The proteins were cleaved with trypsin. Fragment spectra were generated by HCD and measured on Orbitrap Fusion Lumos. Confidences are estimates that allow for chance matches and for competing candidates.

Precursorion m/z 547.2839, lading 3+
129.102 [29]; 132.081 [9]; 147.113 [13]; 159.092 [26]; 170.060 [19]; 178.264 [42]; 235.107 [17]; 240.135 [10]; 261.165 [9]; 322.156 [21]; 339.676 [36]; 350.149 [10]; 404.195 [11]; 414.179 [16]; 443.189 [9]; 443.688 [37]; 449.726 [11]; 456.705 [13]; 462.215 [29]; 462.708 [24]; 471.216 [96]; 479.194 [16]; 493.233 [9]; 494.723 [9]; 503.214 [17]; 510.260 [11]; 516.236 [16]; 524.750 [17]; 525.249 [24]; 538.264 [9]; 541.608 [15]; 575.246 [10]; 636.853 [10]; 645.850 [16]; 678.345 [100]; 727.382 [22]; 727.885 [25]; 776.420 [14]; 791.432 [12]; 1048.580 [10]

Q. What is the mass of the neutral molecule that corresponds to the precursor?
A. Applying (m/z − 1.00728) × 3 yields 1638.830 Da.

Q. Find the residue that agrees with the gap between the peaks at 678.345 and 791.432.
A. A gap of 113.087 fits leucine or isoleucine (L/I), residue mass 113.084.

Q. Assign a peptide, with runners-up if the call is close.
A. WYEIEKIPASFEK
ID confidence: 0.99
Close rivals: none found

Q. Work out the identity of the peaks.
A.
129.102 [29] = y1-H2O; 132.081 [9] = unknown; 147.113 [13] = y1; 159.092 [26] = immonium W; 170.060 [19] = unknown; 178.264 [42] = unknown; 235.107 [17] = unknown; 240.135 [10] = unknown; 261.165 [9] = unknown; 322.156 [21] = a2; 339.676 [36] = y6++; 350.149 [10] = b2; 404.195 [11] = unknown; 414.179 [16] = unknown; 443.189 [9] = unknown; 443.688 [37] = unknown; 449.726 [11] = unknown; 456.705 [13] = unknown; 462.215 [29] = unknown; 462.708 [24] = unknown; 471.216 [96] = unknown; 479.194 [16] = b3; 493.233 [9] = y4-NH3; 494.723 [9] = unknown; 503.214 [17] = unknown; 510.260 [11] = y4; 516.236 [16] = unknown; 524.750 [17] = unknown; 525.249 [24] = unknown; 538.264 [9] = unknown; 541.608 [15] = p-NH3+++; 575.246 [10] = unknown; 636.853 [10] = y11-H2O++; 645.850 [16] = y11++; 678.345 [100] = y6; 727.382 [22] = y12++; 727.885 [25] = y12++ isotope; 776.420 [14] = unknown; 791.432 [12] = y7; 1048.580 [10] = y9

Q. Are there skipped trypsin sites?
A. Yes: after K6 (1 in all).

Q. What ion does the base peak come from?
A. For m/z 678.345, the assignment is y6: the last 6 residues (PASFEK), charge 1+.